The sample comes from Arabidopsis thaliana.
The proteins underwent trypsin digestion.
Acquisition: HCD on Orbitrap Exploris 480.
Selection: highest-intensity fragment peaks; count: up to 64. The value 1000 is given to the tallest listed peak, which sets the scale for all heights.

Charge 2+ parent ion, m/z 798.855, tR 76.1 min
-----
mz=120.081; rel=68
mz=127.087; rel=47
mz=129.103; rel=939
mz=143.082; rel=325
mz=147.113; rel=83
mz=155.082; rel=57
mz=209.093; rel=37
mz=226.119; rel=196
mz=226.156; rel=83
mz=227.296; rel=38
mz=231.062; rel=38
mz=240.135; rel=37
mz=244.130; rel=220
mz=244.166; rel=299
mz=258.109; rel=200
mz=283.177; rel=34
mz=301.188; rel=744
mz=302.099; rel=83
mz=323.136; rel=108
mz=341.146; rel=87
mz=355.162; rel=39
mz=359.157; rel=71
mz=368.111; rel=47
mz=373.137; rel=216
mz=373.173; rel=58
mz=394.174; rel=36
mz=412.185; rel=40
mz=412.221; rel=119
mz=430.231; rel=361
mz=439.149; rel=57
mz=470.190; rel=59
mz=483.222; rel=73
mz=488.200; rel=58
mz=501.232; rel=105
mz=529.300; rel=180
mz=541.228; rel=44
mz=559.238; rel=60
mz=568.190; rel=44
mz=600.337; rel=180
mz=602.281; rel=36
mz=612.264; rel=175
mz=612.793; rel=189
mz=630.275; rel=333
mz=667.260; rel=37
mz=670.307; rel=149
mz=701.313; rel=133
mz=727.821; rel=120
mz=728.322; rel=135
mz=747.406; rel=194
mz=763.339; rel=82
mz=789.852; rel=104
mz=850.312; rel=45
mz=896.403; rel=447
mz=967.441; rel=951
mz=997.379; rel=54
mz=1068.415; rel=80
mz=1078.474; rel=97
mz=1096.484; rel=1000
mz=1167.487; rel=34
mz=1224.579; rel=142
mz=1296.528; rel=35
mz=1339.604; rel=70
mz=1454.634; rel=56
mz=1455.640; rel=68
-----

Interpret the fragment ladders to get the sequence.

The precursor has m/z 798.855 and charge 2+, which gives a neutral mass of 1595.695 Da.

y series, read from the C-terminus, starting from water plus a proton (19.018):
y1 147.113: +128.095 = K
y2 244.166: +97.053 = P
y3 301.188: +57.022 = G
y4 430.231: +129.043 = E
y5 529.300: +99.069 = V
y6 600.337: +71.037 = A
y7 747.406: +147.069 = F
y8 896.403: +148.997 = C(+45.99)
y9 967.441: +71.038 = A
y10 1096.484: +129.043 = E
y11 1224.579: +128.095 = K
y12 1339.604: +115.025 = D
y13 1454.634: +115.030 = D
Between the last y ion and the whole peptide (MH+): 142.07 = possibly A + A

b series | from N-terminus | start H+ (1.007):
b2 143.082: +142.075 = possibly A + A
b3 258.109: +115.027 = D
b4 373.137: +115.028 = D
b5 501.232: +128.095 = K
b6 630.275: +129.043 = E
b7 701.313: +71.038 = A
b8 850.312: +148.999 = C(+45.99)
b9 997.379: +147.067 = F
b10 1068.415: +71.036 = A
b11 1167.487: +99.072 = V
b12 1296.528: +129.041 = E
From the last b ion to the whole peptide (MH+ - H2O): 282.16 = an unread stretch

From these steps alone: [142.075]DDKEAC(mmts)FAVEGPK.

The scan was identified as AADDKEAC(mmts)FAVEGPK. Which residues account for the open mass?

The gap of 142.075 is AA, calculated 142.074.
Total: 1595.696 Da calculated, 1595.695 Da from the precursor.

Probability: 99%
Annotation:
imm F 120.081
int(GP-CO) 127.087
y1-H2O+ 129.103
b2+ 143.082
y1+ 147.113
int(GP) 155.082
y2-H2O+ 226.156
int(DD) 231.062
int(DK) 244.130
y2+ 244.166
b3+ 258.109
y3-H2O+ 283.177
y3+ 301.188
int(ADD) 302.099
int(DKE-H2O) 355.162
int(DDK) 359.157
int(AC(mmts)F) 368.111
b4+ 373.137
int(DKE) 373.173
y4-H2O+ 412.221
y4+ 430.231
int(AC(mmts)FA) 439.149
b5-H2O+ 483.222
int(DDKE) 488.200
b5+ 501.232
y5+ 529.300
y6+ 600.337
a6+ 602.281
b6-H2O+ 612.264
y11++ 612.793
b6+ 630.275
y12++ 670.307
b7+ 701.313
y13++ 727.821
y13++ M+1 728.322
y7+ 747.406
y14++ 763.339
prec-H2O++ 789.852
b8+ 850.312
y8+ 896.403
y9+ 967.441
b9+ 997.379
b10+ 1068.415
y10-H2O+ 1078.474
y10+ 1096.484
b11+ 1167.487
y11+ 1224.579
b12+ 1296.528
y12+ 1339.604
y13+ 1454.634
y13+ M+1 1455.640